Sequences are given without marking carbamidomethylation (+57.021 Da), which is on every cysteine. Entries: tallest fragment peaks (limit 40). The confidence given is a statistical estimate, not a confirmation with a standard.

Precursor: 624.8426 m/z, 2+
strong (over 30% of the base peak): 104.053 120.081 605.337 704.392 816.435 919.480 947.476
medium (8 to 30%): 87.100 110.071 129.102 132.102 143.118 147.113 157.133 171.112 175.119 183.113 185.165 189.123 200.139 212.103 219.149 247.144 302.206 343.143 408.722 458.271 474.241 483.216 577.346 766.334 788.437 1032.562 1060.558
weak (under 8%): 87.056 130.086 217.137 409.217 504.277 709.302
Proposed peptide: RSTIFPNMIGL (confidence 99%)
Calculated monoisotopic mass: 1247.6696 Da; Mass error: +0.8 ppm; Explained intensity: 74%; Bonds covered: 6 of 10; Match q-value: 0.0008; Measured neutral mass: 1247.671 Da; Stretches of unproven order: R1-I4, P6-N7
Labelled peaks: {"816.44": "b7", "947.48": "b8", "605.34": "b5", "104.05": "imm M", "120.08": "imm F", "919.48": "a8", "212.10": "internal PN", "474.24": "b8++", "189.12": "y2", "458.27": "b4", "408.72": "b7++", "132.10": "y1", "577.35": "a5", "1060.56": "b9", "343.14": "internal PNM", "788.44": "a7", "171.11": "y2-H2O", "302.21": "y3", "1032.56": "a9", "87.06": "imm N"}

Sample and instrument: Sample details: method: data-dependent acquisition. The digesting enzyme was trypsin. Fragmented using HCD.